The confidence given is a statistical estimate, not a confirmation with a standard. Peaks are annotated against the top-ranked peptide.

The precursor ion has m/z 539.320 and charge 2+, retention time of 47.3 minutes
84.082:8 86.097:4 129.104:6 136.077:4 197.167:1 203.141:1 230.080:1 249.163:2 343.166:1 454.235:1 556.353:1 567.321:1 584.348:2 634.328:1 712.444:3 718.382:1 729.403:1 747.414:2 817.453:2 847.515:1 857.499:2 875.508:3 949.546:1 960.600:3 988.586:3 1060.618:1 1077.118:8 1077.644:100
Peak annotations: 203.141 = y2 +LA; 949.546 = y8; 584.348 = b5; 712.444 = b6 +K; 875.508 = b7 +Y; 988.586 = b8 +L; 454.235 = b4-NH3; 567.321 = b5-NH3; 857.499 = b7-H2O; 556.353 = a5; 847.515 = a7; 960.600 = a8; 1077.644 = precursor; 84.082 = K-NH3 immonium; 86.097 = L/I immonium; 136.077 = Y immonium
Suggested sequence: KLDNIKYLA
ID confidence: 99%
Molecular formula: C50H84N12O14
Calculated mass: 1076.6230 Da
Explained intensity: 83%
Bonds covered: 5 of 8
Taxon: Homo sapiens

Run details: The biological source of the sample is Homo sapiens. Recorded for this sample: run type: fraction series; strain: SK-N-MC expressing HLA-A*02:01; material: cells; health: Ewing sarcoma; treatment: untreated; extract: HLA class I peptides (bb7.2 immunoprecipitation); fraction: 9. No protease step here; the peptides were measured undigested. Note that the instrument was Orbitrap Fusion.